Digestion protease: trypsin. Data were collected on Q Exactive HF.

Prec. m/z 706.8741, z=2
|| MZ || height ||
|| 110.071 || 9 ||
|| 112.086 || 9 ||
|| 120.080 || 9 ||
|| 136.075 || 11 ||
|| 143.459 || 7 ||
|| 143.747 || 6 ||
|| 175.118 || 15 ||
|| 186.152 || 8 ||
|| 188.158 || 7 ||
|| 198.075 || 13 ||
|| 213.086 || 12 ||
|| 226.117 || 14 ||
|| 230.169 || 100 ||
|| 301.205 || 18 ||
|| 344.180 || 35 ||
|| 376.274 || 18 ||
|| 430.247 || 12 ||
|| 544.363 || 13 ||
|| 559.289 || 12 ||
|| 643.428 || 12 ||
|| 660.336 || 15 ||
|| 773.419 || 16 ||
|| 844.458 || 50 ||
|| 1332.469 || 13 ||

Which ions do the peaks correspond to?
[(344.18, "y(3) +PDL"), (301.21, "b(1) +[TMT6plex]-A"), (430.25, "b(2) +E"), (559.29, "b(3) +E"), (660.34, "b(4) +T"), (773.42, "b(5) +L"), (844.46, "b(6) +A"), (230.17, "tag ion")]

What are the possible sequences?
1) [TMT6plex]-AEETLAPQPDL	confident

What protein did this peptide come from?
cGMP-inhibited 3',5'-cyclic phosphodiesterase 3A (Pde3a, Q9Z0X4, Mus musculus), residues 1131 to 1141; it is shared, with other genes numbering 1.

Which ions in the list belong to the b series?
b1, b2, b3, b4, b5 and b6.